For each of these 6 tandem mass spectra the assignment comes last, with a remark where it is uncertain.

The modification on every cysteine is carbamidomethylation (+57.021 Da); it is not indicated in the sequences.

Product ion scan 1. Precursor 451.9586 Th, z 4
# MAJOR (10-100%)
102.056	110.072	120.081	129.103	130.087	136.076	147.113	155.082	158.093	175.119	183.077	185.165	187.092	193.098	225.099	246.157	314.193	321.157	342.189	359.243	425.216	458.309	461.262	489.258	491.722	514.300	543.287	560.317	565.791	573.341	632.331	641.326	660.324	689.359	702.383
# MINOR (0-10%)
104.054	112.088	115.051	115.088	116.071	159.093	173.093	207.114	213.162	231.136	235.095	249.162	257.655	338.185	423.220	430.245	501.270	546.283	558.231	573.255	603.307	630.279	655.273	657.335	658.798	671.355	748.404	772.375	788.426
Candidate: R[Methyl]GGGFGGGYGGGRDDSYR
Confidence: good, 85%
Alternatives: anything else [speculative, 15%]
Precursor error: +0.9 ppm
Explained intensity: 44%
Cleavages seen: 10 of 17
Order not fixed by the main ion series: R1-G4, G10-R13
Fragment ions:
112.088: immonium R-NH3
120.081: immonium F
136.076: immonium Y
158.093: y1-NH3
175.119: y1
314.193: a4
321.157: y2-NH3
338.185: y2
342.189: b4
425.216: y3
461.262: a5
489.258: b5
491.722: y9^2+
546.283: b6
573.255: y10^2+
603.307: b7
630.279: y12^2+
632.331: a8
655.273: y5
660.324: b8

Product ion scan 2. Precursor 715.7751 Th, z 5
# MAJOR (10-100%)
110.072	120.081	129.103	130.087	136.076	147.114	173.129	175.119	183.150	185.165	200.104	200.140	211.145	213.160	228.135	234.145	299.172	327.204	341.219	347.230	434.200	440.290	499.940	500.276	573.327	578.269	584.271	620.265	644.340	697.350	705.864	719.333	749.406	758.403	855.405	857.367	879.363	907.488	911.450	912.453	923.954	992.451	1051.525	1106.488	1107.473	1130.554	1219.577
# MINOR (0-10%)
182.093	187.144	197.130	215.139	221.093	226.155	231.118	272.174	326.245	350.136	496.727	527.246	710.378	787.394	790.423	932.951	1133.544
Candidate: GTDPKDENITVVGGHSGVTIVPLFSQSKHPELSK isolated at M+1
Confidence: good, 90%
Explained intensity: 29%
Cleavages seen: 9 of 33
Order not fixed by the main ion series: G1-N8, I9-T19, I20-V21, P22-L23, F24-K28, P30-E31
Fragment ions:
110.072: immonium H
120.081: immonium F
129.103: y1-H2O
130.087: y1-NH3
147.114: y1
234.145: y2
347.230: y3
499.940: y13^3+
500.276: y13^3+ isotope
527.246: b10-H2O^2+
573.327: y5
584.271: internal PKDEN
644.340: y11^2+
697.350: internal PKDENI
710.378: y6
749.406: y13^2+
790.423: y14-NH3^2+
857.367: b8
907.488: y8-H2O
923.954: b19-H2O^2+
932.951: b19^2+

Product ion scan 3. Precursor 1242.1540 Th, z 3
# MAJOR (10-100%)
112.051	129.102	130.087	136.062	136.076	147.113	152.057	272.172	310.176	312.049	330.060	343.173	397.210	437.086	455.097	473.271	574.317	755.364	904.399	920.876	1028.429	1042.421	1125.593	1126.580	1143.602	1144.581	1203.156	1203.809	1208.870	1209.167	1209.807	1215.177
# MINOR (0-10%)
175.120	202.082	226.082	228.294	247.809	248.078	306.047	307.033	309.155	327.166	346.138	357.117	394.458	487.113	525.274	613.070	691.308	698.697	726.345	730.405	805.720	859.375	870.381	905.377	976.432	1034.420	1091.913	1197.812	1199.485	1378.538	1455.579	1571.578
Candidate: RGEYGQGSS[Phospho]NYGSEDRDNEYGSSNYGSSNQSYK isolated at M+2
Confidence: speculative, 35%
Alternatives: RGEYGQGS[Phospho]SNYGSEDRDNEYGSSNYGSSNQSYK isolated at M+2 [speculative, 30%]; RGEYGQGSSNYGS[Phospho]EDRDNEYGSSNYGSSNQSYK isolated at M+2 [speculative, 15%]; anything else [speculative, 20%]
The doubt is over which residue is modified.
Fragment ions (first sequence):
129.102: y1-H2O
130.087: y1-NH3
136.076: immonium Y
147.113: y1
310.176: y2
343.173: b3
397.210: y3
525.274: y4
691.308: b6
726.345: y6
870.381: y8
904.399: b9-H3PO4
920.876: b17-H3PO4^2+
1028.429: y18^2+
1042.421: b19-H3PO4^2+
1571.578: y28-H2O^2+

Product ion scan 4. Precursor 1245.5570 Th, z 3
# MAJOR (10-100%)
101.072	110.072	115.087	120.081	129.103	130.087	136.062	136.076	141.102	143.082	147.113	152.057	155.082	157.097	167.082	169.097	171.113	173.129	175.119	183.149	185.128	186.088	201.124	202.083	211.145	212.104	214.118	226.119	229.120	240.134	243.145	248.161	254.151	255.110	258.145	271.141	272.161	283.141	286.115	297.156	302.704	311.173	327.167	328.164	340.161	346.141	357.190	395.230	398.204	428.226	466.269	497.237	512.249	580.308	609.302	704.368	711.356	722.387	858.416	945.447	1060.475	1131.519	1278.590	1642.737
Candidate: GSLAS[Phospho]PGGIGDSTLGGSAAAGGGGGVFDTFADSFMNAFTK isolated at M+2
Confidence: tentative, 55%
Alternatives: GS[Phospho]LASPGGIGDSTLGGSAAAGGGGGVFDTFADSFMNAFTK isolated at M+2 [speculative, 10%]; GSLASPGGIGDS[Phospho]TLGGSAAAGGGGGVFDTFADSFMNAFTK isolated at M+2 [speculative, 10%]; GSLASPGGIGDST[Phospho]LGGSAAAGGGGGVFDTFADSFMNAFTK isolated at M+2 [speculative, 5%]; anything else [speculative, 20%]
The doubt is over which residue is modified.
Fragment ions (first sequence):
120.081: immonium F
129.103: y1-H2O
130.087: y1-NH3
147.113: y1
186.088: internal AGG
202.083: internal GGS
212.104: internal PGG
214.118: internal AAA
240.134: b3-H2O
248.161: y2
254.151: internal SLA-H2O
258.145: b3
271.141: internal AAAG
272.161: internal SLA
311.173: b4-H2O
395.230: y3
398.204: b5-H3PO4
466.269: y4
497.237: internal PGGIGD
580.308: y5
609.302: b8-H3PO4
711.356: y6
722.387: b9-H3PO4
858.416: y7
945.447: y8
1060.475: y9
1131.519: y10
1278.590: y11

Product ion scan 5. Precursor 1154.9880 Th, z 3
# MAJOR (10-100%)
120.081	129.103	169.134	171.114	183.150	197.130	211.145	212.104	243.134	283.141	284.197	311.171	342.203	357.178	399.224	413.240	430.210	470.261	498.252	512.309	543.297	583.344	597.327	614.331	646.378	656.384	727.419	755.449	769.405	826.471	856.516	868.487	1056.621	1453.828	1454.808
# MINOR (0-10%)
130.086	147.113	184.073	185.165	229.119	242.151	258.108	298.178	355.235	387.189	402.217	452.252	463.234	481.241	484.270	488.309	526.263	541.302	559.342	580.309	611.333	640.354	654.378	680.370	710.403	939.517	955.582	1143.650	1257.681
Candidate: GLIEVAADVAPNAFILVISNPVNSTVPISAEVLK isolated at M+2
Confidence: good, 90%
Alternatives: GLIEVAADVAPNAFILVISN[Deamidated]PVNSTVPISAEVLK isolated at M+1 [speculative, 5%]
Deamidation and a 13C precursor both add about 1 Da.
Explained intensity: 74%
Cleavages seen: 18 of 33
Order not fixed by the main ion series: G1-L2, P11-N20, P21-N23, P27-I28, E31-L33
Fragment ions (first sequence):
120.081: immonium F
129.103: y1-H2O
130.086: y1-NH3
147.113: y1
169.134: internal PV-CO
171.114: b2
183.150: internal PI-CO
197.130: internal PV
211.145: internal PI
212.104: internal PN
229.119: internal EV
242.151: internal VAA
243.134: internal IE
258.108: internal AAD
283.141: internal APN
284.197: b3
298.178: internal TVP
311.171: internal NPV
342.203: internal IEV
357.178: internal VAAD
387.189: internal SAEV
413.240: b4
430.210: internal PNAF
488.309: y4
512.309: b5
543.297: internal PNAFI
559.342: y5
583.344: b6
597.327: internal PISAEV
646.378: y6
654.378: b7
727.419: y14^2+
769.405: b8
856.516: y8
868.487: b9
939.517: b10
955.582: y9
1056.621: y10
1143.650: y11
1453.828: y14

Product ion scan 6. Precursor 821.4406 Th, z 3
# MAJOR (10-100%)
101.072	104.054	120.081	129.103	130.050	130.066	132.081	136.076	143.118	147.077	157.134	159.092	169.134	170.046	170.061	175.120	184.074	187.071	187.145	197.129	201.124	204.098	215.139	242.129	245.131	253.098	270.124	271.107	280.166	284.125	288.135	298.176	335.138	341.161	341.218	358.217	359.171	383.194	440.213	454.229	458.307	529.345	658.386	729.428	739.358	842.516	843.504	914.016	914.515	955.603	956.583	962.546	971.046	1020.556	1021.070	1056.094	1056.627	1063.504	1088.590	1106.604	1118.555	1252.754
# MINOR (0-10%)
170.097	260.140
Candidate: WTAVNALDLGM[Oxidation]PVTLIAEAVLAR plus a sodium ion in place of a proton (+21.982 Da), site not determined
Confidence: good, 90%
Fragment ions:
104.054: immonium M
159.092: immonium W
175.120: y1
260.140: a2
270.124: b2-H2O
280.166: internal PVT-H2O
288.135: b2
298.176: internal PVT
341.161: b3-H2O
359.171: b3
458.307: y4
529.345: y5
658.386: y6
729.428: y7
842.516: y8
955.603: y9
1056.627: y10
1063.504: b10
1252.754: y12

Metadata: The analysed material came from Neurospora crassa. Protease: trypsin. MS used: Q Exactive.